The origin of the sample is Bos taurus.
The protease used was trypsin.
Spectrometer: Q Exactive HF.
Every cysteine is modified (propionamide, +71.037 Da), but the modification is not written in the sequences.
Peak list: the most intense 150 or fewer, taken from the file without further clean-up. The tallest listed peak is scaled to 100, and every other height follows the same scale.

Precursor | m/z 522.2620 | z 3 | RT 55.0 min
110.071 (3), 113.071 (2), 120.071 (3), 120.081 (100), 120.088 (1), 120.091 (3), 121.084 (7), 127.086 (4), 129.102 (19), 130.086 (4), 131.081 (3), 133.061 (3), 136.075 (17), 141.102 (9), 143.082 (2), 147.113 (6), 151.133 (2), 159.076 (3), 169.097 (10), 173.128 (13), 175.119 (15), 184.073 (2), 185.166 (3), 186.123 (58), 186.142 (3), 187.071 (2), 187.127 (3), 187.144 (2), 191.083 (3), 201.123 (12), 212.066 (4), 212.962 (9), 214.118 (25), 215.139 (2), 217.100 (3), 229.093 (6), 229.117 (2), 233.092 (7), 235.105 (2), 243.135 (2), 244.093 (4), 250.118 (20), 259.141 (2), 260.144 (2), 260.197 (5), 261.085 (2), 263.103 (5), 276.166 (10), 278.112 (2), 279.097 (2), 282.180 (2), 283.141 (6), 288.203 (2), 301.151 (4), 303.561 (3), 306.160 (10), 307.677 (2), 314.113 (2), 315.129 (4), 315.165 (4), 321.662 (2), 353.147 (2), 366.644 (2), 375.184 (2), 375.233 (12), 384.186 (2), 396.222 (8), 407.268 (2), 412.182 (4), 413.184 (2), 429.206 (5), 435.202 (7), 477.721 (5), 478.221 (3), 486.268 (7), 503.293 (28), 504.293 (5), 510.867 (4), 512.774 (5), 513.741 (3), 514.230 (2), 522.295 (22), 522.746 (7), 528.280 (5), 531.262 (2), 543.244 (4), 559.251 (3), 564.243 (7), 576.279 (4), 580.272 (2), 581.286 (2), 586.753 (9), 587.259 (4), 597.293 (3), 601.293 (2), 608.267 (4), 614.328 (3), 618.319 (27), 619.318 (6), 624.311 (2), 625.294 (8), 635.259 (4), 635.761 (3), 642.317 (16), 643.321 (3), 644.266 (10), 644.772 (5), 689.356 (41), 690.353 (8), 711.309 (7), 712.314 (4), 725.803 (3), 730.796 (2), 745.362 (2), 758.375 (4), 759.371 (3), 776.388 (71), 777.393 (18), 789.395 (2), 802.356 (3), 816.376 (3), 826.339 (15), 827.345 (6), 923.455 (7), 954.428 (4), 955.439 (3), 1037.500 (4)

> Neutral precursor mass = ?
1563.764 Da, from (m/z − 1.00728) × 3.

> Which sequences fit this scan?
NVSLNNFSADQVTR, 99%

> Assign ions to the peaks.
120.08: imm. F | 121.08: imm. F M+1 | 131.08: int(SA-CO) | 159.08: int(SA) | 173.13: int(SL-CO) | 175.12: y1 | 186.12: a2 | 187.07: int(AD) | 187.13: a2 M+1 | 201.12: int(SL) | 214.12: b2 | 229.09: int(NN) | 244.09: int(DQ) | 259.14: y2-NH3 | 276.17: y2 | 283.14: b3-H2O | 301.15: b3 | 315.13: int(ADQ) | 315.17: int(SLN) | 375.23: y3 | 396.22: b4-H2O | 429.21: int(SLNN) | 486.27: y4-NH3 | 503.29: y4 | 504.29: y4 M+1 | 528.28: b5 | 576.28: y10++ | 601.29: y5-NH3 | 614.33: a6 | 618.32: y5 | 619.32: y5 M+1 | 624.31: b6-H2O | 625.29: b6-NH3 | 642.32: b6 | 643.32: b6 M+1 | 689.36: y6 | 690.35: y6 M+1 | 758.38: y7-H2O | 776.39: y7 | 777.39: y7 M+1 | 789.40: b7 | 923.46: y8 | 1037.50: y9

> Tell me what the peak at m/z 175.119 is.
m/z 175.119 is labelled y1, which refers to the last residue (R), charge 1+.

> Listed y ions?
y1, y2, y3, y4, y5, y6, y7, y8, y9 and y10.

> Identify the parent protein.
NADH dehydrogenase [ubiquinone] 1 alpha subcomplex subunit 2 (NDUFA2, Q02370), residues 76 to 89 (not unique: other genes encoding it, 2).

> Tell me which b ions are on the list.
b2, b3, b5, b6 and b7.